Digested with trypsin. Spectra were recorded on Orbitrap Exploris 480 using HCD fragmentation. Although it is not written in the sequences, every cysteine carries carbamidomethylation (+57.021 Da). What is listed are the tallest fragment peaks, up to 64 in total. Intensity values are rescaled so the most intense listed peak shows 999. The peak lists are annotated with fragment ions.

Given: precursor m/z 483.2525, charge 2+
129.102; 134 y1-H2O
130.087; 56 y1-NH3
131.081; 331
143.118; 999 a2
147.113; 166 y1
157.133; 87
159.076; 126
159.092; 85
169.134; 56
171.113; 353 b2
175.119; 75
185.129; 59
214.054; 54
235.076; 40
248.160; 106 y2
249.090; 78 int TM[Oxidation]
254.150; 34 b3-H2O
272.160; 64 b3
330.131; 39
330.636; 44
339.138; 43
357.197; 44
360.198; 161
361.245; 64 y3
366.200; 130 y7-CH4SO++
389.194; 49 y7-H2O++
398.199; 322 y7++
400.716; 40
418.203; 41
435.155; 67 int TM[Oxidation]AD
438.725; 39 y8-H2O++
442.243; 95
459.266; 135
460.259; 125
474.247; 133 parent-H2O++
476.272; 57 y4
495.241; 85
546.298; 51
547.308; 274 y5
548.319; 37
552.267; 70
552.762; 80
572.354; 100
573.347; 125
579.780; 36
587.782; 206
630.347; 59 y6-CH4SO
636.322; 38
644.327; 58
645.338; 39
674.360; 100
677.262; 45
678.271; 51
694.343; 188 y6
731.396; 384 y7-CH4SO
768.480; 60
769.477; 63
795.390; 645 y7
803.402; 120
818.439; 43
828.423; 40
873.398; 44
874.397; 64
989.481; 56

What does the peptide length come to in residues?
It has 9 residues.

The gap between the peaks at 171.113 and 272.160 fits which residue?
The observed gap, 101.047, agrees with the residue mass of threonine (T), 101.048.

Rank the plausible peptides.
AVTM[Oxidation]ADITK (very strong, 99%)
Looks chimeric with: SAIANWEQKNER, 3+, precursor 482.57. Ions: b2 at 159.08; y1 at 175.12; y3 at 418.20; y4 at 546.30; y5 at 674.36; y6 at 803.40; y7 at 989.48